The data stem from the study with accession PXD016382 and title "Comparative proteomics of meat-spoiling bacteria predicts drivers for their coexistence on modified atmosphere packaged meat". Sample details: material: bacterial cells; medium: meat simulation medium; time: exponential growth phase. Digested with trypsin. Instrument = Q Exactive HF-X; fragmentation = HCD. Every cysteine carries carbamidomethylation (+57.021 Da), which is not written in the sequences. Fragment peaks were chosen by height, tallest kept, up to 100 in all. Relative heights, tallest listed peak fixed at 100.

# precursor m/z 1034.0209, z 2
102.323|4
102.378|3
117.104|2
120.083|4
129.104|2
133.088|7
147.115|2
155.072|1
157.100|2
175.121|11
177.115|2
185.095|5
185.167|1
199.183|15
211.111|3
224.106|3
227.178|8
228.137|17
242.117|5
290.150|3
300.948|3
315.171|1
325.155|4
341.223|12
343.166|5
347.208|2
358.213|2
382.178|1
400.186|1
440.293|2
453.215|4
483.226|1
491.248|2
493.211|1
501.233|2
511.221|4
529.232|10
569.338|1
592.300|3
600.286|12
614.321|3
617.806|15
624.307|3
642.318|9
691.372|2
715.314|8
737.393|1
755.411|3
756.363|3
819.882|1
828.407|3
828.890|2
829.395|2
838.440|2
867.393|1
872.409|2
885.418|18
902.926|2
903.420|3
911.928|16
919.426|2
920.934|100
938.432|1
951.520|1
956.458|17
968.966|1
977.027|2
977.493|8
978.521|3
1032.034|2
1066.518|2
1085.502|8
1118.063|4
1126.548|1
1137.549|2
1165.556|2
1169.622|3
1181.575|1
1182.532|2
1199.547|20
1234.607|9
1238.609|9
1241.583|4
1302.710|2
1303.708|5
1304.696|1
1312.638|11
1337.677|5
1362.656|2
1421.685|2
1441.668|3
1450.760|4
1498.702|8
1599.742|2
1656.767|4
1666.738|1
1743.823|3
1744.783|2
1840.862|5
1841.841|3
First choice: ILPSGTGEINEAGLDFYDR
Match confidence: 0.99
Modifications: none
Monoisotopic mass: 2065.9956 Da
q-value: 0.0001
Protein match: Glycoside hydrolase family 1 protein (CKN69_05800, A0A2R8A347)
Taxon: Carnobacterium divergens
Order not shown by the fragments: none
Fragment annotation: 120.083 (Imm-F), 157.100 (internal PS-CO), 175.121 (y(1)), 185.095 (internal PS), 199.183 (a(2)), 224.106 (internal PSG-H2O), 227.178 (b(2)), 228.137 (internal IN), 242.117 (internal PSG), 290.150 (y(2)), 343.166 (internal PSGT), 400.186 (internal PSGTG), 453.215 (y(3)), 529.232 (internal PSGTGE), 569.338 (b(6)), 600.286 (y(4)), 715.314 (y(5)), 737.393 (b(8)-H2O), 755.411 (b(8)), 819.882 (y(15)-H2O 2+), 828.407 (y(6)), 828.890 (y(15) 2+), 829.395 (y(15) 2+ M+1), 872.409 (y(16) 2+), 885.418 (y(7)), 911.928 (y(17)-H2O 2+), 920.934 (y(17) 2+), 956.458 (y(8)), 968.966 (y(18)-NH3 2+), 1085.502 (y(9)), 1182.532 (y(10)-NH3), 1199.547 (y(10)), 1312.638 (y(11)), 1441.668 (y(12)), 1498.702 (y(13)), 1599.742 (y(14)), 1656.767 (y(15)), 1743.823 (y(16)), 1840.862 (y(17))